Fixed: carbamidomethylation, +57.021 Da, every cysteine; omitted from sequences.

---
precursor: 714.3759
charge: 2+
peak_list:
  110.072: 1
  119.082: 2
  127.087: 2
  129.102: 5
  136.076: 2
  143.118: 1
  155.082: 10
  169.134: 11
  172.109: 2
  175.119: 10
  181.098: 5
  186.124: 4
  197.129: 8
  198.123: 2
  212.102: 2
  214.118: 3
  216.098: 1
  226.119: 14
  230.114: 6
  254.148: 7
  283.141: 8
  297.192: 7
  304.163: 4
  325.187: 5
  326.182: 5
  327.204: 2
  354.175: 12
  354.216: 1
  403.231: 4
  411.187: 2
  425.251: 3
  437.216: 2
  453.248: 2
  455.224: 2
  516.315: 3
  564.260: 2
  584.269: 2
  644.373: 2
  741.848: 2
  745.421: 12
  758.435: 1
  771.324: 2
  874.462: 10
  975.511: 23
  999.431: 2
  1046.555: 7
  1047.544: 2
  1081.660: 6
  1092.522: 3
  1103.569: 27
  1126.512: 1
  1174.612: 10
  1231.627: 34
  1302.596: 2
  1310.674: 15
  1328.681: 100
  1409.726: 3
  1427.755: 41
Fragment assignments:
  175.119 y1 +R
  304.163 y2 +E
  403.231 y3 +V
  516.315 y4 +L
  644.373 y5 +Q
  745.421 y6 +T
  874.462 y7 +E
  975.511 y8 +T
  1046.555 y9 +A
  1103.569 y10 +G
  1174.612 y11 +A
  1231.627 y12 +G
  1328.681 y13 +P
  197.129 b2 +VP
  254.148 b3 +G
  325.187 b4 +A
  453.248 b6 +GA
  1310.674 y13-H2O
  169.134 a2
  297.192 a4
  425.251 a6
  1427.755 p
  127.087 internal-PG-CO
  155.082 internal-PG
  212.102 internal-TQ-H2O
  226.119 internal-PGA
  230.114 internal-TQ
  283.141 internal-PGAG
  354.175 internal-PGAGA
  455.224 internal-PGAGAT
ID: VPGAGATETQLVER
Chance of being right: 0.99
Mods: none
Calculated monoisotopic mass: 1426.7416 Da
Share of listed intensity explained: 85%
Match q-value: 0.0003
Precursor neutral mass: 1426.737 Da
Order not fixed by the main ion series: none

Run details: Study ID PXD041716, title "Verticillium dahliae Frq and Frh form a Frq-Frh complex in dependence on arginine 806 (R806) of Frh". In terms of species, the sample is from Verticillium dahliae JR2. Sample conditions: strain: JR2; material: mycelium; medium: simulated xylem medium; time: 2 days; extract: GFP pull-down eluate. Enzyme: trypsin. The spectra were recorded on Q Exactive HF. The software merged each recognised isotope cluster into one peak at charge 1.